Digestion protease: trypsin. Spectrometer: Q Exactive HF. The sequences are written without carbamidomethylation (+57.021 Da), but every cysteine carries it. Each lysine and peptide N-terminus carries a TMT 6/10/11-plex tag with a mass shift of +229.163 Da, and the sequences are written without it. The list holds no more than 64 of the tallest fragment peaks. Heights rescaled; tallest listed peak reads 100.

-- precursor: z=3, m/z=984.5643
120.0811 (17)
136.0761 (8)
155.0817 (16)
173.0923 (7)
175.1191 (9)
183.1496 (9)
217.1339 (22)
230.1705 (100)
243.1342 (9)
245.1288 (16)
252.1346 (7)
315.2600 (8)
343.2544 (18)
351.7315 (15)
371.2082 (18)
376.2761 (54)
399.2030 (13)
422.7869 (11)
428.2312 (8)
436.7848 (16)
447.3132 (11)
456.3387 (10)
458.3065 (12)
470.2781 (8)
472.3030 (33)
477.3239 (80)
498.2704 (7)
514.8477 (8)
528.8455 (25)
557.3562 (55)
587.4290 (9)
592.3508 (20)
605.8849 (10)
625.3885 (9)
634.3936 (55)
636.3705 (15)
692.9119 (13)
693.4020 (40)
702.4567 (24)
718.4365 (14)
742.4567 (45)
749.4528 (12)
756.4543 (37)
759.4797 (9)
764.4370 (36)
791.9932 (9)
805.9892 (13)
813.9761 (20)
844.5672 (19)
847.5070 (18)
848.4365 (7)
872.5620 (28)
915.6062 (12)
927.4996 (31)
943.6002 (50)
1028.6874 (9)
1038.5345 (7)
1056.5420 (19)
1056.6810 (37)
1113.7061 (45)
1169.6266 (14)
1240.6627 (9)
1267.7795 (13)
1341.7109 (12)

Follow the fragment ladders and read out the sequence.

The precursor m/z of 984.5643 at charge 3+ translates to a neutral mass of 2950.671 Da.

The y series goes from the C-terminus, and its starting value is water plus a proton (19.018):
y1 376.2761: +357.2583 = K(+229.16)
y2 477.3239: +101.0478 = T
y3 592.3508: +115.0269 = D
y4 693.4020: +101.0512 = T
y5 764.4370: +71.0350 = A
y6 927.4996: +163.0626 = Y
y7 1056.5420: +129.0424 = E
y8 1169.6266: +113.0846 = L/I
y9 1240.6627: +71.0361 = A
y10 1341.7109: +101.0482 = T
Remainder from the last y ion to MH+: 1609.97 = a stretch that the mass alone does not identify

b series | from N-terminus | start H+ (1.007):
b1 587.4290: +586.4217 = K(+229.16) with the terminal +229.16
b2 702.4567: +115.0277 = D
b3 759.4797: +57.0230 = G
b4 872.5620: +113.0823 = L/I
b5 943.6002: +71.0382 = A
b6 1056.6810: +113.0808 = L/I
b7 1113.7061: +57.0251 = G
b9 1267.7795: +154.0734 = a gap (could be G + P, in either order)

Joining the ladders at b 1267.7795 and y 1341.7109: 343.20 = a stretch that the mass alone does not identify

Together the steps give KDGLALG[154.0734 Da][343.20 Da]TALEYATDTK, with each open stretch written as its mass. L is written for L/I.

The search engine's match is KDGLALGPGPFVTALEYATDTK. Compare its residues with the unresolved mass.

PG weighs 154.074, for the gap of 154.0734.
PFV weighs 343.190, for the gap of 343.20.
Its calculated mass is 2950.662 Da, and the precursor gives 2950.671.

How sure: high, 99%
Peaks accounted for: 376.28: y1; 477.32: y2; 592.35: y3; 693.40: y4; 764.44: y5; 927.50: y6; 1056.54: y7; 1169.63: y8; 1240.66: y9; 1341.71: y10; 587.43: b1; 702.46: b2; 351.73: b2++; 759.48: b3; 872.56: b4; 436.78: b4++; 943.60: b5; 472.30: b5++; 1056.68: b6; 528.85: b6++; 1113.71: b7; 557.36: b7++; 605.88: b8++; 1267.78: b9; 634.39: b9++; 756.45: b11++; 805.99: b12++; 1038.53: y7-H2O; 742.46: b3-NH3; 625.39: b9-H2O++; 847.51: b13-H2O++; 844.57: a4; 915.61: a5; 1028.69: a6; 155.08: internal GP; 173.09: internal TA; 217.13: internal PF-CO; 243.13: internal LE; 245.13: internal PF; 252.13: internal PGP; 399.20: internal PGPF; 498.27: internal PGPFV; 120.08: F immonium; 136.08: Y immonium; 230.17: cleaved tag